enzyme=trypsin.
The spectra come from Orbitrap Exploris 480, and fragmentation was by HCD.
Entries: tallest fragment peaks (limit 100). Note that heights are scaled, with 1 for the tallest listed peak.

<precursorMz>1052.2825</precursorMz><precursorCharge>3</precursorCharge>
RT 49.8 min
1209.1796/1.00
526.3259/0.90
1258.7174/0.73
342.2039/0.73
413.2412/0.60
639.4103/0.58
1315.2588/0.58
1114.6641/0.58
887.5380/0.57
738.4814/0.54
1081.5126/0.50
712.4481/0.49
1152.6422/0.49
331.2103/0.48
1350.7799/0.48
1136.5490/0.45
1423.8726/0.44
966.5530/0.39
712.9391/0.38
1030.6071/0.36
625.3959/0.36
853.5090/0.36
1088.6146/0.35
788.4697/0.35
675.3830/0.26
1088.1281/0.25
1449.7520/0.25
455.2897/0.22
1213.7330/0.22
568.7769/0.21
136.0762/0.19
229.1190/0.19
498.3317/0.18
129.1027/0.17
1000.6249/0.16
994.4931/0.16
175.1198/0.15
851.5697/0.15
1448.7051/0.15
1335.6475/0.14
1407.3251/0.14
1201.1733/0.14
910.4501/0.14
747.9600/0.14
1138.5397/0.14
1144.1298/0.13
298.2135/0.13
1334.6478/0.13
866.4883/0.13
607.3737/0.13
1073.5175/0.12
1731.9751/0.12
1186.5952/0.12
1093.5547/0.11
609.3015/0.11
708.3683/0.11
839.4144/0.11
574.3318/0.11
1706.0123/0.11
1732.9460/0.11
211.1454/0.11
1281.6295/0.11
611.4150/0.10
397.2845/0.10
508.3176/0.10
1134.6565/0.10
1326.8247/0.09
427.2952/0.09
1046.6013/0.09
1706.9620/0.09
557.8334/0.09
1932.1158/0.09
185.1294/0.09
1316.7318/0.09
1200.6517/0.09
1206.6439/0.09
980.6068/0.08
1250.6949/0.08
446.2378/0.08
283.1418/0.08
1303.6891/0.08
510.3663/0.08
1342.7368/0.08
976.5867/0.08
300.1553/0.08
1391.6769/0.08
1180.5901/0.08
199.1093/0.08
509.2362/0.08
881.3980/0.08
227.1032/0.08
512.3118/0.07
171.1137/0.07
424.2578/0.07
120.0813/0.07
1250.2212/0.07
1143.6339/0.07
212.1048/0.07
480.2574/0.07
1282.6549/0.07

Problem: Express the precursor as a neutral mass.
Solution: Mass (neutral) 3153.826 Da, computed as (m/z − 1.00728) × 3.

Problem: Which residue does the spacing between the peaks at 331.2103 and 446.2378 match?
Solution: A residue mass of 115.0269, that of aspartate (D), matches the observed gap of 115.0275.

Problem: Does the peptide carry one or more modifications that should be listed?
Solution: No, none to report.

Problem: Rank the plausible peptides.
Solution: LDILALVLEDKPEPNAPLVNIVLTKDGVR
Assignment confidence: 99%

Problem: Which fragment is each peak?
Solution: y1 175.12, internal LA 185.13, internal PE-CO 199.11, internal PL 211.15, internal PN 212.10, internal PE 227.10, b2 229.12, internal PNA 283.14, internal ILA 298.21, y3 331.21, b3 342.20, internal LALV 397.28, internal DILA 413.24, internal PLVN 424.26, a4 427.30, y4 446.24, b4 455.29, a5 498.33, b5-H2O 508.32, internal PEPNA 509.24, b5 526.33, y10++ 557.83, y5 574.33, y11++ 607.37, a6 611.42, b6 639.41, y6 675.38, y13++ 712.45, b7 738.48, y14++ 747.96, y7 788.47, b8 851.57, y16++ 853.51, b16++ 866.49, y8 887.54, y18++ 966.55, b9 980.61, y9 1000.62, y19++ 1030.61, precursor-NH3+++ 1046.60, y20++ 1088.13, y10 1114.66, b21++ 1134.66, y21-H2O++ 1143.63, y21-NH3++ 1144.13, y21++ 1152.64, y22-NH3++ 1200.65, y22++ 1209.18, y11 1213.73, y23-NH3++ 1250.22, y23++ 1258.72, y24++ 1315.26, y12 1326.82, y25++ 1350.78, y26++ 1407.33, y13 1423.87, y16 1706.01, b16 1731.98, y18 1932.12
Likely co-fragmented peptide: IGVNSGSLETDLIDQYGGPTPEAMVESAFR, charge 3, m/z 1051.85; its peaks: b2 171.11, y4 480.26, y5 609.30, y6 708.37, y7 839.41, y8 910.45, b11 1073.52, y10 1136.55, y12 1334.65, y13 1391.68